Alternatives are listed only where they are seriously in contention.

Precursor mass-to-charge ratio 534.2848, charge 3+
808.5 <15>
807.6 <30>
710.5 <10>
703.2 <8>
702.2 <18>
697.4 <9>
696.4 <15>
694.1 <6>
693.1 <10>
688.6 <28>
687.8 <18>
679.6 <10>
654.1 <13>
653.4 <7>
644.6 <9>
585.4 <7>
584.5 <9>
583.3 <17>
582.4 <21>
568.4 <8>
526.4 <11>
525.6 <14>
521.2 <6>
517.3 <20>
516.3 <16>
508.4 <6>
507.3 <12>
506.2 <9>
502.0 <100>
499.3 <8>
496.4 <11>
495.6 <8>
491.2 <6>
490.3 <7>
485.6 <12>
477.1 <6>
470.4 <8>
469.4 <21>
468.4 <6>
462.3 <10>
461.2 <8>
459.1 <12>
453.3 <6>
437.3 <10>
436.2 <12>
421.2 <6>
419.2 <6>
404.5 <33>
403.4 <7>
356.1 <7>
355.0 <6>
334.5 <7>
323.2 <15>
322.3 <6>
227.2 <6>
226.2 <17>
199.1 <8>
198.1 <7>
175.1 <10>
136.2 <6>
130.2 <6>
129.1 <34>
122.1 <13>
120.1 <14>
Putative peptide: KS[+79.9663]HTFLPKIFFR
Certainty: fair, 80%
Alternative assignments: KSHT[+79.9663]FLPKIFFR (speculative, 15%)
The doubt is over which residue is modified.
Species: Homo sapiens | Measured neutral mass: 1599.833 Da
What each peak is (first sequence): 120.1 F immonium | 175.1 y1 | 198.1 b2-H3PO4 | 322.3 y2 | 404.5 y6^2+ | 436.2 b4-H3PO4 or y10^3+ | 461.2 y7^2+ or b8-H3PO4^2+ | 469.4 y3 | 470.4 y3 iso1 | 502.0 precursor-H3PO4^3+ | 516.3 b4-H2O | 517.3 b4-NH3 | 582.4 y4 | 696.4 b6-H3PO4 | 697.4 b6-H3PO4 iso1 | 710.5 y5 | 807.6 y6 | 808.5 y6 iso1

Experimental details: Source species: Homo sapiens. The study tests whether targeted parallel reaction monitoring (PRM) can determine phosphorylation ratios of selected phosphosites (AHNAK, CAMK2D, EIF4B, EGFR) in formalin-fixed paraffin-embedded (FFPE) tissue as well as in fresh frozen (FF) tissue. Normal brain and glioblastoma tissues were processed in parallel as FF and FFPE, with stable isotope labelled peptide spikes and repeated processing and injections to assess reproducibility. Conditions of this sample: material: formalin-fixed paraffin-embedded brain tissue; clinical group: normal brain. Mass spectrometer used: Orbitrap Fusion Lumos. Fragment tolerance: 0.5 m/z.